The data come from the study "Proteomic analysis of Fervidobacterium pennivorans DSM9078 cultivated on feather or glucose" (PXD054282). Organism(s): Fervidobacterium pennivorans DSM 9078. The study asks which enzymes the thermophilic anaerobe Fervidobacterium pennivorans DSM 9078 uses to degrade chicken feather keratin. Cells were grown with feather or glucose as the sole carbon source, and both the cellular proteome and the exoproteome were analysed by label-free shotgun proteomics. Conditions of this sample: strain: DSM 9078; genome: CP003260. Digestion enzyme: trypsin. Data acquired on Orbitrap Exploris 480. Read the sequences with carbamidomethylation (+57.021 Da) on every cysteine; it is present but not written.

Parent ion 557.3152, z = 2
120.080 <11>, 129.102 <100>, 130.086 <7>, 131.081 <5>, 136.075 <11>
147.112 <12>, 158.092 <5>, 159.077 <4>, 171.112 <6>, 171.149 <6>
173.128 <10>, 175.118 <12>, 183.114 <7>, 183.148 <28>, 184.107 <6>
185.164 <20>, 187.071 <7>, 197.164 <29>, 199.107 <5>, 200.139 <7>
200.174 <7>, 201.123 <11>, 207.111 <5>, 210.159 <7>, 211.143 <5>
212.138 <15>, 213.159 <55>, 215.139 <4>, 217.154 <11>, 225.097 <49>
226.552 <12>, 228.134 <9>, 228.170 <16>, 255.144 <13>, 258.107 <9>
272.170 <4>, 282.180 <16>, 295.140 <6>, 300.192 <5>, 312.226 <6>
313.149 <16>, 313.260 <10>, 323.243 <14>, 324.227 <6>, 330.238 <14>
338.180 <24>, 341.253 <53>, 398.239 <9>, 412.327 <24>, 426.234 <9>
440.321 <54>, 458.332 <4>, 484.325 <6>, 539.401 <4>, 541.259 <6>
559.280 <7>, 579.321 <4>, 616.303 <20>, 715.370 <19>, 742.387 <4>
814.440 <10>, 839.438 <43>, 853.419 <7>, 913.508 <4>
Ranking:
* VTVVVGPNGSGK	0.90
Chemical formula: C48H84N14O16 | Calculated mass: 1112.6190 Da | Explained intensity: 24% | Protein: Chromosome partition protein Smc (smc, H9UEK4) | Taxon: Fervidobacterium pennivorans | Precursor neutral mass: 1112.616 Da | Order not fixed by the main ion series: V1-T2, P7-G11
Explained peaks: 147.112: y1+, 559.280: y6+, 616.303: y7+, 715.370: y8+, 814.440: y9+, 913.508: y10+, 201.123: b2+, 300.192: b3+, 129.102: y1-H2O+, 130.086: y1-NH3+, 183.114: b2-H2O+, 282.180: b3-H2O+, 173.128: a2+